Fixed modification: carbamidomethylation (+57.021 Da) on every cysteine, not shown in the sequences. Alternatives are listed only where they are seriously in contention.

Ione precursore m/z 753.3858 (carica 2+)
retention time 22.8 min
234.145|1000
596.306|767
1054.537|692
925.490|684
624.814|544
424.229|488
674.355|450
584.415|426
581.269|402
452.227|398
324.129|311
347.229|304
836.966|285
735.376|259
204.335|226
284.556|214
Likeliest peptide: SAVGHEYQSK[+72.0211]LSK
Confidence: 70%
Precursor neutral mass: 1504.757 Da
Assignments: 234.145: y2, 596.306: y9 2+, 1054.537: y8, 925.490: y7, 624.814: y10 2+, 424.229: a5, 674.355: y11 2+, 581.269: b6, 452.227: b5, 324.129: internal-GHE, 347.229: y3

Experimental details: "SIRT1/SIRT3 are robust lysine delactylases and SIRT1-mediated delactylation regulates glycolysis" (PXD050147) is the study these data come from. Material from Homo sapiens was analysed. Sample conditions: strain: HepG2; material: cells; health: hepatoblastoma; genotype: SIRT1 knockout; extract: lysine lactylation peptide enrichment (pan anti-Kla). Enzymatic digestion was performed using trypsin. Note that the data were acquired on Q Exactive HF with HCD fragmentation.